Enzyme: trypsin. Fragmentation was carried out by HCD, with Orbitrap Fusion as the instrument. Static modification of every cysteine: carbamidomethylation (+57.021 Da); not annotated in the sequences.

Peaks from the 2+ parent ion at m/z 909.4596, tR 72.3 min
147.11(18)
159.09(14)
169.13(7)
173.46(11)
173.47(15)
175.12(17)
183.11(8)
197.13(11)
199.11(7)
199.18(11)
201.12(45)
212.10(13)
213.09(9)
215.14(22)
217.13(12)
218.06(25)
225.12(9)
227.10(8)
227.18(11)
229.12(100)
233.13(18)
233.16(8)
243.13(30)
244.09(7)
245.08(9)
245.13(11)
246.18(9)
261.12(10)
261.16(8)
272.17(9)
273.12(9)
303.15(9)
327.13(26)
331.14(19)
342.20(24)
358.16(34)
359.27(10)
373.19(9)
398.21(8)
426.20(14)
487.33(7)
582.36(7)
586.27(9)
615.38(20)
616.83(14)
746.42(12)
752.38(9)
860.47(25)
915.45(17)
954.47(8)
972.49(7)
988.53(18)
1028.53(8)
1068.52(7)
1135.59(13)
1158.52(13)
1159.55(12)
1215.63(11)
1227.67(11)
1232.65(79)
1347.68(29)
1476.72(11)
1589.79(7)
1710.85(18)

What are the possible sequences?
VELEDPFQNMGAQLVK (prob. 99%)

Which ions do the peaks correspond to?
y1	147.11
a2	201.12
internal DP	213.09
internal EL-CO	215.14
internal PF-CO	217.13
internal EL-H2O	225.12
b2	229.12
internal EL	243.13
internal ED	245.08
internal PF	245.13
y2	246.18
b3	342.20
internal LED	358.16
y3	359.27
internal PFQ	373.19
y4	487.33
b5	586.27
y6	615.38
y11++	616.83
y7	746.42
y8	860.47
y9	988.53
y10	1135.59
y11-NH3	1215.63
y11	1232.65
y12	1347.68
y13	1476.72
y14	1589.79

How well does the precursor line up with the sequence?
The theoretical m/z is 909.4587, which gives an error of +0.9 ppm.

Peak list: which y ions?
y1, y2, y3, y4, y6, y7, y8, y9, y10, y11, y12, y13 and y14.

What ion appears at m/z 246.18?
The signal at m/z 246.18 corresponds to y2, namely the last 2 residues (VK), charge 1+.

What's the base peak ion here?
The peak at m/z 229.12 comes from b2, that is, the first 2 residues (VE), charge 1+.